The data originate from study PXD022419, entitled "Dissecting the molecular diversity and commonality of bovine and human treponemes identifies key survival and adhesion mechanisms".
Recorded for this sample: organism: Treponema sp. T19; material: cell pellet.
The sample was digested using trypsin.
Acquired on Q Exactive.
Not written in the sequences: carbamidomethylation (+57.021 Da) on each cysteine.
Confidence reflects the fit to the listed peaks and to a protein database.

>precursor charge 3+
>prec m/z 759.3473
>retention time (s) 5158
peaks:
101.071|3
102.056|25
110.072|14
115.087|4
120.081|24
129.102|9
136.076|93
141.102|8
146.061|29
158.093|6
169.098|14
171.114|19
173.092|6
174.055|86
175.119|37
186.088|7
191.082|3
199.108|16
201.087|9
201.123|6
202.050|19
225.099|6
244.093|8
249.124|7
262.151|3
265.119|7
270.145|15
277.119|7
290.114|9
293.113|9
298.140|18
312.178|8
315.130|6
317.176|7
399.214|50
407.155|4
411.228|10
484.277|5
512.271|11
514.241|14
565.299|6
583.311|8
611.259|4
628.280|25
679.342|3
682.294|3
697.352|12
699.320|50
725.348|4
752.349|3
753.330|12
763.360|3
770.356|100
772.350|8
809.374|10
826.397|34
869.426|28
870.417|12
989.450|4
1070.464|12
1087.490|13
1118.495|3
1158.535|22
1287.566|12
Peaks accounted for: 102.056 immonium E, 110.072 immonium H, 136.076 immonium Y, 141.102 internal PA-CO, 158.093 y1-NH3, 169.098 internal PA, 171.114 a2, 173.092 internal AE-CO, 175.119 y1, 186.088 internal AN, 199.108 b2, 201.087 internal AE, 225.099 internal SH, 244.093 internal NE, 265.119 internal EY-CO, 270.145 b3, 290.114 internal AW(diox), 293.113 internal EY, 298.140 internal PAE, 312.178 y2, 315.130 internal ANE, 399.214 y3, 407.155 internal NEY, 411.228 internal PAEL, 484.277 a5, 512.271 b5, 514.241 y4, 565.299 b6-H2O, 583.311 b6, 611.259 y5-NH3, 628.280 y5, 679.342 b7-H2O, 682.294 y6-NH3, 697.352 b7, 699.320 y6, 752.349 y7-H2O, 770.356 y7, 809.374 b8-NH3, 826.397 b8, 869.426 y8, 989.450 b9, 1070.464 y9-NH3, 1087.490 y9, 1118.495 b10, 1158.535 y10, 1287.566 y11
Top hit: TPAELANEYEAW(diox)VAANDSHR (confidence 90%)
Theoretical neutral mass: 2275.0142 Da
Precursor mass error: +2.6 ppm
Share of listed intensity explained: 76%
Cleavages seen: 17 of 19
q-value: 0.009
Precursor neutral mass: 2275.020 Da
Order taken from the database: T1-P2, E4-L5